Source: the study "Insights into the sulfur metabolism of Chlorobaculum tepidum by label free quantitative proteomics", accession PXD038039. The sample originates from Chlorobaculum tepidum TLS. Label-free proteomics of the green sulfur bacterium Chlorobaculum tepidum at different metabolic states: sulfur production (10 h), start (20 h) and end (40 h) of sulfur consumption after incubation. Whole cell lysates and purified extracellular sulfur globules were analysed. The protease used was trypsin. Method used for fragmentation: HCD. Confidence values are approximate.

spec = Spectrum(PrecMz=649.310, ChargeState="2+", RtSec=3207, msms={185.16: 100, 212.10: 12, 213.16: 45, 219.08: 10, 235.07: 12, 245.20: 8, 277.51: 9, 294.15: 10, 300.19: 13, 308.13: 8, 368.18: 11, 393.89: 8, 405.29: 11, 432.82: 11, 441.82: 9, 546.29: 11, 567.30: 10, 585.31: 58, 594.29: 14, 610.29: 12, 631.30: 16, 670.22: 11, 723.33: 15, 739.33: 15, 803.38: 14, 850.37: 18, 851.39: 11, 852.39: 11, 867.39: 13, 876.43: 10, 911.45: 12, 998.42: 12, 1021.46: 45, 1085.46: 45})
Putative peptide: VLSMQESQTM[Oxidation]K - almost certain
Modifications: oxidation on M10; Theoretical neutral mass: 1296.6054 Da; Bonds covered: 6 of 10; Organism: Chlorobaculum tepidum; Observed mass: 1296.605 Da; Residues whose order the peaks leave open: V1-L2, S7-T9, M10-K11
Fragment annotation:
185.16 → a2
213.16 → b2
219.08 → SM internal
294.15 → y2
300.19 → b3
546.29 → y5-CH4SO
610.29 → y5
739.33 → y6
803.38 → y7-CH4SO
850.37 → y7-NH3
867.39 → y7
998.42 → y8
1021.46 → y9-CH4SO
1085.46 → y9